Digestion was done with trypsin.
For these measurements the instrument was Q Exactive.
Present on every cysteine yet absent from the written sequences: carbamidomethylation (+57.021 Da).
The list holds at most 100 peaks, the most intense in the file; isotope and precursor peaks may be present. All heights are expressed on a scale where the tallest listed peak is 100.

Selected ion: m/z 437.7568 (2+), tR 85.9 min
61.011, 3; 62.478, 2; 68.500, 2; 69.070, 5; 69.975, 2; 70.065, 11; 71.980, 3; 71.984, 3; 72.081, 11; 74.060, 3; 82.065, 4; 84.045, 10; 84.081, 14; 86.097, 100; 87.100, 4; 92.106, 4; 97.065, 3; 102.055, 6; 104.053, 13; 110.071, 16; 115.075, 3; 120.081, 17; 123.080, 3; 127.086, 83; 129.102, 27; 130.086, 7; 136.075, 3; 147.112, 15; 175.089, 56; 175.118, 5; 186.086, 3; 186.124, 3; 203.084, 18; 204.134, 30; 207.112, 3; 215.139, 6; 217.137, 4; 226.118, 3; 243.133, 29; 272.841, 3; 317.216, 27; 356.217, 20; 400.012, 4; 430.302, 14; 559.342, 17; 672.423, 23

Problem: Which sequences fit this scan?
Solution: AMLEILGK
Assignment confidence: 99%
Also possible: none close

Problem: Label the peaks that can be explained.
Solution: 147.112 y1+; 204.134 y2+; 317.216 y3+; 430.302 y4+; 559.342 y5+; 672.423 y6+; 203.084 b2+; 129.102 y1-H2O+; 130.086 y1-NH3+; 186.124 y2-H2O+; 175.089 a2+; 215.139 LE-CO internal; 243.133 LE internal; 356.217 LEI internal; 84.045 E-H2O immonium; 84.081 K-NH3 immonium; 86.097 L/I immonium; 102.055 E immonium; 104.053 M immonium; 87.100 L/I immonium 13C

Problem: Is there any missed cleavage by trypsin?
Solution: There are none.

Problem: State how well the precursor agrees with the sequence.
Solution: Calc. m/z 437.7570, error -0.4 ppm.

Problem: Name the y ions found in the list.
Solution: y1, y2, y3, y4, y5 and y6.

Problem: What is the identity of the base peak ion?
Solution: m/z 86.097 is due to L/I immonium, that is, the immonium ion of leucine or isoleucine.